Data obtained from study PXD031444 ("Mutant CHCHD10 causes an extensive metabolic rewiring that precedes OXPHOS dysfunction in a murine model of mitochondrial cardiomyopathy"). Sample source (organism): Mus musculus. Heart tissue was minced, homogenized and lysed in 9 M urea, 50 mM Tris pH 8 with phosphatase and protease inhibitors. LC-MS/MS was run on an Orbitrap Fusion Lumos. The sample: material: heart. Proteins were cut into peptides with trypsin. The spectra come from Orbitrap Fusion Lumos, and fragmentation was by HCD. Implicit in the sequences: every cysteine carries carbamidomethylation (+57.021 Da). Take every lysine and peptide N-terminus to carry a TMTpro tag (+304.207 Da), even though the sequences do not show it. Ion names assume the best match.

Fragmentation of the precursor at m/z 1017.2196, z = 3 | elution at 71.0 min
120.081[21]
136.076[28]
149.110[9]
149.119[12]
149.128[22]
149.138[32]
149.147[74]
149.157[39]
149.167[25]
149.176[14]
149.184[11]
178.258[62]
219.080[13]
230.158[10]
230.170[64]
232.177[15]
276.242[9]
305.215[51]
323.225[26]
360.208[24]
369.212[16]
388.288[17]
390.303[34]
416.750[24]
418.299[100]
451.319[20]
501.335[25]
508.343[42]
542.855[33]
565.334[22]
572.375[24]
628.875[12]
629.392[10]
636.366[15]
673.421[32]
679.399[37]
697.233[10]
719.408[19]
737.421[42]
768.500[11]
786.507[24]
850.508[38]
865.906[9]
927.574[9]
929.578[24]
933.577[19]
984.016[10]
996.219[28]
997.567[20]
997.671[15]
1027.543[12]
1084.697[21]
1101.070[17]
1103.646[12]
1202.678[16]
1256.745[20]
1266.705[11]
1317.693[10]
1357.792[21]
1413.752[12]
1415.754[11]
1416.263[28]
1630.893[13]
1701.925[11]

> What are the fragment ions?
451.319 y1, 508.343 y2, 997.671 y4, 1084.697 y5, 542.855 y5++, 1256.745 y7, 628.875 y7++, 1357.792 y8, 679.399 y8++, 1630.893 y11, 1701.925 y12, 418.299 b1, 565.334 b2, 636.366 b3, 737.421 b4, 850.508 b5, 997.567 b6, 501.335 b2-CH4SO, 572.375 b3-CH4SO, 673.421 b4-CH4SO, 719.408 b4-H2O, 786.507 b5-CH4SO, 933.577 b6-CH4SO, 390.303 a1, 120.081 immonium F, 136.076 immonium Y, 305.215 tag ion

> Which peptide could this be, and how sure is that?
LM[Oxidation]ATLFSTYASADTGDSGKGK
Match probability: 99%

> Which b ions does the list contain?
b1, b2, b3, b4, b5 and b6.

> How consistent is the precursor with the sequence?
A theoretical m/z of 1017.2159 puts the error at +3.6 ppm.

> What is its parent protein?
Myosin-6 (Myh6, Q02566), residues 617 to 637.

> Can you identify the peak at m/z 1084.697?
The signal at m/z 1084.697 corresponds to y5, namely the last 5 residues (SGKGK), charge 1+.